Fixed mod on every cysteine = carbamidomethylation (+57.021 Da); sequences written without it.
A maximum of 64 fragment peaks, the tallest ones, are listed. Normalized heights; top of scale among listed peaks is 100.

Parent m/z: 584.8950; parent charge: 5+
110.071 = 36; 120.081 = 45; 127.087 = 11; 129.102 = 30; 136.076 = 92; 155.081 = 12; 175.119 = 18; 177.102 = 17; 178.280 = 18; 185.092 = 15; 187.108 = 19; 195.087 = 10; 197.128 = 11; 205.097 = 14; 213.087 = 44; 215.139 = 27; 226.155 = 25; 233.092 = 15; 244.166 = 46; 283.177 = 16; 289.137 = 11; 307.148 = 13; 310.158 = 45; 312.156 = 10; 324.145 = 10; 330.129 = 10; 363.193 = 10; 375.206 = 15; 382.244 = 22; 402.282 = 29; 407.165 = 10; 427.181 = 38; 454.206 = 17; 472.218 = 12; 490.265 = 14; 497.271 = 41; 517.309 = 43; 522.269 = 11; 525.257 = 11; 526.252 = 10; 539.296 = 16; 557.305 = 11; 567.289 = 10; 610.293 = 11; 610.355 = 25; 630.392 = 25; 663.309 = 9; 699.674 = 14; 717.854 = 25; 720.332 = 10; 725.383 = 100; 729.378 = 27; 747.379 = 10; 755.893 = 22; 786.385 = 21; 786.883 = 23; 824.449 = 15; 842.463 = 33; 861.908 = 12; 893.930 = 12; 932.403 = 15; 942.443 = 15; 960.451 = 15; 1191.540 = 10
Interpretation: GPKVDIDVPDVDVHGPDWHLK(+226.08)MPK (good)
Mods: biotinylation on K21; Error: -0.9 ppm; Share of listed intensity explained: 47%; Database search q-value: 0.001; Protein match: AHNAK nucleoprotein (Ahnak, E9Q616); Protein's organism: Mus musculus; Neutral mass: 2919.439 Da
Annotation: y2 at 244.166, y3 at 375.206, y4 at 729.378, y5 at 842.463, y6^2 at 490.265, y10^2 at 717.854, y11^2 at 786.385, y16^3 at 699.674, b2 at 155.081, b3 at 283.177, b4 at 382.244, b5 at 497.271, b6 at 610.355, b7 at 725.383, b7^2 at 363.193, b8 at 824.449, y1-H2O at 129.102, y2-H2O at 226.155, a2 at 127.087, internal DVP at 312.156, internal DVD at 330.129, internal HGPD at 407.165, internal DVPD at 427.181, internal PDVDV at 526.252, internal PDVDVH at 663.309, imm. H at 110.071, y11^2 M+1 at 786.883

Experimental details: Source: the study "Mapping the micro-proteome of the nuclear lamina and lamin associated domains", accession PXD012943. Source species: Mus musculus. Protein cleavage by trypsin. Mass spectrometer: LTQ Orbitrap. Fragmentation method: HCD.